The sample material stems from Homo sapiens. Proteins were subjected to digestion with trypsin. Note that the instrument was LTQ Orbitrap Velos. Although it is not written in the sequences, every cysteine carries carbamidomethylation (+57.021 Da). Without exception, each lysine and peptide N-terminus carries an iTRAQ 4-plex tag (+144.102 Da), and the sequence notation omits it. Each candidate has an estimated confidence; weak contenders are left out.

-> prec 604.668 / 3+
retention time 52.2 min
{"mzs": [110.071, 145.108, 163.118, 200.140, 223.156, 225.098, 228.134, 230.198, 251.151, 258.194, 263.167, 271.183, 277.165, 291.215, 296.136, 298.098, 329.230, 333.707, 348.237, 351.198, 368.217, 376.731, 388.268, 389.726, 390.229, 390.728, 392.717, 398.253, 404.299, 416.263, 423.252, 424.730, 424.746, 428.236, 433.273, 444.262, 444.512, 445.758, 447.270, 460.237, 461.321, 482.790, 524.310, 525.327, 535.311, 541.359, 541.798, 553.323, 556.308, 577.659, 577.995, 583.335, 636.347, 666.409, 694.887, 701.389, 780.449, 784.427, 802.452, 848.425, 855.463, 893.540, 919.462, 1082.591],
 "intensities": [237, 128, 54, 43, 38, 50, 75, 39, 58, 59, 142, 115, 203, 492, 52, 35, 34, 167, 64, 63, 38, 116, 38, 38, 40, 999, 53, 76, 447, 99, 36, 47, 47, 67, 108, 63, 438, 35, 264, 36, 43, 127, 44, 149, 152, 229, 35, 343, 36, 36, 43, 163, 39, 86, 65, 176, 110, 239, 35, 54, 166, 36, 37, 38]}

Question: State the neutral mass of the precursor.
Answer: M = (m/z − 1.00728) × 3 = 1810.982 Da.

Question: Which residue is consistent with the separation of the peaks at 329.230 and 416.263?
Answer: Delta = 87.033; match: serine (S) (residue mass 87.032).

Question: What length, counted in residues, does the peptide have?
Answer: 13 residues in total.

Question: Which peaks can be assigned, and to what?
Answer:
y(1) +K: 291.22
y(2) +L: 404.30
y(3) +H: 541.36
y(3)++: 271.18
y(4) +C: 701.39
y(4)++: 351.20
y(5) +M[Oxidation]: 848.43
y(6) +A: 919.46
y(6)++: 460.24
b(1) +L: 258.19
b(2) +A: 329.23
b(3) +S: 416.26
b(4) +H: 553.32
b(4)++: 277.17
b(5) +L: 666.41
b(5)++: 333.71
b(6) +N: 780.45
b(6)++: 390.73
b(7) +L: 893.54
b(7)++: 447.27
b(8)++ +A: 482.79
b(9)++ +M[Oxidation]: 556.31
y(5)-CH4SO: 784.43
y(6)-CH4SO: 855.46
y(6)-CH4SO++: 428.24
y(8)-CH4SO: 1082.59
b(3)-H2O: 398.25
b(4)-H2O: 535.31
a(1): 230.20
a(3): 388.27
a(4): 525.33
parent-CH4SO+++: 583.34
internal-LN-CO: 200.14
internal-HL-CO: 223.16
internal-SH: 225.10
internal-LN: 228.13
internal-HL: 251.15
internal-ASH: 296.14
internal-CH: 298.10
imm. H: 110.07
intact tag: 145.11

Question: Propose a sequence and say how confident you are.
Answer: {"LASHLNLAM[Oxidation]CHLK": "99%"}

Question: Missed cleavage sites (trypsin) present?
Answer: None were missed.

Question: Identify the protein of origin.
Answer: Peptidyl-prolyl cis-trans isomerase FKBP4 (FKBP4, Q02790), residues 319 to 331.

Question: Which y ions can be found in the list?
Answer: y1, y2, y3, y4, y5 and y6.

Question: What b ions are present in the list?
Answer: b1, b2, b3, b4, b5, b6, b7, b8 and b9.